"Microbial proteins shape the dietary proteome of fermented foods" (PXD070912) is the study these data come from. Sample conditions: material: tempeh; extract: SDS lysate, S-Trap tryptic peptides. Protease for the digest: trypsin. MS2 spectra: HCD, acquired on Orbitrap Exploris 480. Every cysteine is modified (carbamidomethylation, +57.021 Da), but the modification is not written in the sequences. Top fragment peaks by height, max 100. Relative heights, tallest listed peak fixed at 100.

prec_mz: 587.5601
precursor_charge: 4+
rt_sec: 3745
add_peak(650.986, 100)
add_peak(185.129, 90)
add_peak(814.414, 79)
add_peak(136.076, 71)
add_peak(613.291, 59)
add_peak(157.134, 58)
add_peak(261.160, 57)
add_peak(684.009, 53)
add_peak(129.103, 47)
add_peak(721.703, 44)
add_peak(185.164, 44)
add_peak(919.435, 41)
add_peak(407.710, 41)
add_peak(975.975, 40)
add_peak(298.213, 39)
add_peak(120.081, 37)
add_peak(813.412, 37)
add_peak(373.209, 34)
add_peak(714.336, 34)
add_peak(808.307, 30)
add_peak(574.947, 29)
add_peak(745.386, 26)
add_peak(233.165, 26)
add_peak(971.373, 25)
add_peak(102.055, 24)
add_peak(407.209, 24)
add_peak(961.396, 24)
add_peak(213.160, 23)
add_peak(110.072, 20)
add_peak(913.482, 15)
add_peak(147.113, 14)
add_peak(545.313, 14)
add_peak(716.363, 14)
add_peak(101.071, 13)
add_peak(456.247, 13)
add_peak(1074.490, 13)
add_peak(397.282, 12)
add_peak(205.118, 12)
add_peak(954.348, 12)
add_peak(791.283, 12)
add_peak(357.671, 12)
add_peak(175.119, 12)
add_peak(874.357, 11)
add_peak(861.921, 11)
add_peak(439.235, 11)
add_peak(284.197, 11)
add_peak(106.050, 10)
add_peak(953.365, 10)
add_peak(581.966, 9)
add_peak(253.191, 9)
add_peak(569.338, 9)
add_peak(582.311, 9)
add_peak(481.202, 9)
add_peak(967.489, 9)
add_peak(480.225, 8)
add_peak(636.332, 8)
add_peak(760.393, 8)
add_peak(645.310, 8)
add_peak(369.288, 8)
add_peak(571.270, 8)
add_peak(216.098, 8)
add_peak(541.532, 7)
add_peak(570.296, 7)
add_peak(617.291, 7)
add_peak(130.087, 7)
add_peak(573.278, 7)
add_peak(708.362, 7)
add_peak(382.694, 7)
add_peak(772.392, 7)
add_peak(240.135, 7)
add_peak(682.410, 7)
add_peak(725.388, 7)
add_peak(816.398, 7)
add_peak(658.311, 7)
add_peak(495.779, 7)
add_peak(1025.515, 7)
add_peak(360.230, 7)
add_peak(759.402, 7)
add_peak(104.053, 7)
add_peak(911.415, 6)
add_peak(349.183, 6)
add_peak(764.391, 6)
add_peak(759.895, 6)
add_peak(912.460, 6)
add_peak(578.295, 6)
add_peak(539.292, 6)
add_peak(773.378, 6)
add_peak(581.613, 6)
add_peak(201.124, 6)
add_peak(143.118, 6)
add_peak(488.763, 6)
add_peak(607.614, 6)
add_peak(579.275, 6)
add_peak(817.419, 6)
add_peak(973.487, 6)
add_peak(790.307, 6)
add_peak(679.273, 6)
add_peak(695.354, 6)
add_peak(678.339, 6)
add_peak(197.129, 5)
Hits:
1. IALVIDGRGHLQISCPHMSSR | 0.99
Chemical formula: C99H167N33O29S2
Theoretical neutral mass: 2346.2049 Da
Mass error: +2.7 ppm
Explained intensity: 48%
Backbone bonds with an ion: 16 of 20
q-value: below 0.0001
Residues the ladder does not order: R8-H10, L11-Q12
Peaks accounted for: 175.119 is y1; 349.183 is y3; 480.225 is y4; 617.291 is y5; 714.336 is y6; 357.671 is y6++; 874.357 is y7; 961.396 is y8; 481.202 is y8++; 1074.490 is y9; 658.311 is y11++; 861.921 is y15++; 574.947 is y15+++; 919.435 is y16++; 613.291 is y16+++; 975.975 is y17++; 650.986 is y17+++; 1025.515 is y18++; 684.009 is y18+++; 721.703 is y19+++; 541.532 is y19++++; 745.386 is y20+++; 185.129 is b2; 298.213 is b3; 397.282 is b4; 682.410 is b7; 157.134 is a2; 369.288 is a4; 185.164 is internal-LV-CO; 201.124 is internal-IS; 213.160 is internal-LV; 284.197 is internal-ALV; 101.071 is Imm-Q; 104.053 is Imm-M; 110.072 is Imm-H